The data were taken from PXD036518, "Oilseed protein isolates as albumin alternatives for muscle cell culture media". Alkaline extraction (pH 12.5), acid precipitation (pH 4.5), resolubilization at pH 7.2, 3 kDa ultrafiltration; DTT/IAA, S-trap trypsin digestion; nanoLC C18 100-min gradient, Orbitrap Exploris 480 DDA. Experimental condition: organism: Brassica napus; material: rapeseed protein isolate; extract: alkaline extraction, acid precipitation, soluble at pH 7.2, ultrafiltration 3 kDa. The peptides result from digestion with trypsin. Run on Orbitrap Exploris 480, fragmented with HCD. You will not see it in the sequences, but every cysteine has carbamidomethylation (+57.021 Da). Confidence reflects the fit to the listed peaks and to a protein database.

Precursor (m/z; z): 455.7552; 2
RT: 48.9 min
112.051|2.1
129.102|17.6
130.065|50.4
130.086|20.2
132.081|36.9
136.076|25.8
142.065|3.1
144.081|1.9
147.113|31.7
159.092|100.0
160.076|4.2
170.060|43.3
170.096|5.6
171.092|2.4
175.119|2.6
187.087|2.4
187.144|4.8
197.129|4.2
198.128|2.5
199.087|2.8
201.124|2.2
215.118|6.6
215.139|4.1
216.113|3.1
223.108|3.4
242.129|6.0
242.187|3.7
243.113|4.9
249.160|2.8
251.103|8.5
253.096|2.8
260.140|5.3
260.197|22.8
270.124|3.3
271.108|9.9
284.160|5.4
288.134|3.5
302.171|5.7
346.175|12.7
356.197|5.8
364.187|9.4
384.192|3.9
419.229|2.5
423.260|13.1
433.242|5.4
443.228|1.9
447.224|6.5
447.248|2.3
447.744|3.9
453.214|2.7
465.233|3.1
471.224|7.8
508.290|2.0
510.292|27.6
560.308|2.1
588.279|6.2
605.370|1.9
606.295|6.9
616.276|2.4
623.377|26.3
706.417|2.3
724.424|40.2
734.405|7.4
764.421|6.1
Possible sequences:
* WTLSYLK [confident]
Mods: none; Calculated monoisotopic mass: 909.4960 Da; Share of listed intensity explained: 60%; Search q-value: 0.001; Precursor neutral mass: 909.496 Da; Residues the ladder does not order: none
Marked peaks: 129.102 [y1-H2O], 130.086 [y1-NH3], 136.076 [Y immonium], 147.113 [y1], 159.092 [W immonium], 187.144 [int TL-CO], 197.129 [int TL-H2O], 201.124 [int LS], 215.139 [int TL], 223.108 [int SY-CO], 242.187 [y2-H2O], 251.103 [int SY], 260.140 [a2], 260.197 [y2], 270.124 [b2-H2O], 284.160 [int TLS-H2O], 288.134 [b2], 302.171 [int TLS], 346.175 [int LSY-H2O], 364.187 [int LSY], 423.260 [y3], 465.233 [int TLSY], 510.292 [y4], 605.370 [y5-H2O], 623.377 [y5], 706.417 [y6-H2O], 724.424 [y6]